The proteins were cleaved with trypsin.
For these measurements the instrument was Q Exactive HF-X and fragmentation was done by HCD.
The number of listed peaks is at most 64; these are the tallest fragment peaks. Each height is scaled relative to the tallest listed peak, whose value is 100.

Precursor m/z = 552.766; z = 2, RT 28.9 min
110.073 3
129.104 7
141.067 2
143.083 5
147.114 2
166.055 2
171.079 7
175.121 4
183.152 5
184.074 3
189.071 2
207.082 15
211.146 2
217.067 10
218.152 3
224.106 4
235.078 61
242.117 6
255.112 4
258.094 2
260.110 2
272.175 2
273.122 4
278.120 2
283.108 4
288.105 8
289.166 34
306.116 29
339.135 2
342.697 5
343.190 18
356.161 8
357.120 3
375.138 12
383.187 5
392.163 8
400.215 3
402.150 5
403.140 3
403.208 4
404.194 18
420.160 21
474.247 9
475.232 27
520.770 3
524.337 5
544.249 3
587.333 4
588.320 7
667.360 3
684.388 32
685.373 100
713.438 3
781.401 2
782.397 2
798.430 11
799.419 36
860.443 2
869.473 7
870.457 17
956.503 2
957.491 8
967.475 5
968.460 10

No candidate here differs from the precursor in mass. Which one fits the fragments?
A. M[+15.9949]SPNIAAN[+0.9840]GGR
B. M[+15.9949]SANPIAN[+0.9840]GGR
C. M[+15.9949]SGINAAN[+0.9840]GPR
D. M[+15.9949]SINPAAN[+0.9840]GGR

The answer is M[+15.9949]SANPIAN[+0.9840]GGR, option B.

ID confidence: high, 99%
Annotated peaks: 171.079: b(2)-CH4SO, 175.121: y(1), 183.152: PI-CO internal, 207.082: a(2), 211.146: PI internal, 217.067: b(2)-H2O, 235.078: b(2), 242.117: b(3)-CH4SO, 255.112: SAN-H2O internal, 273.122: SAN internal, 278.120: a(3), 288.105: b(3)-H2O, 289.166: y(3), 306.116: b(3), 343.190: y(7)(2+), 356.161: b(4)-CH4SO, 392.163: a(4), 400.215: y(8)(2+), 402.150: b(4)-H2O, 404.194: y(4), 420.160: b(4), 475.232: y(5), 520.770: prec-CH4SO(2+), 544.249: prec-NH3(2+), 588.320: y(6), 685.373: y(7), 782.397: y(8)-NH3, 799.419: y(8), 870.457: y(9), 957.491: y(10)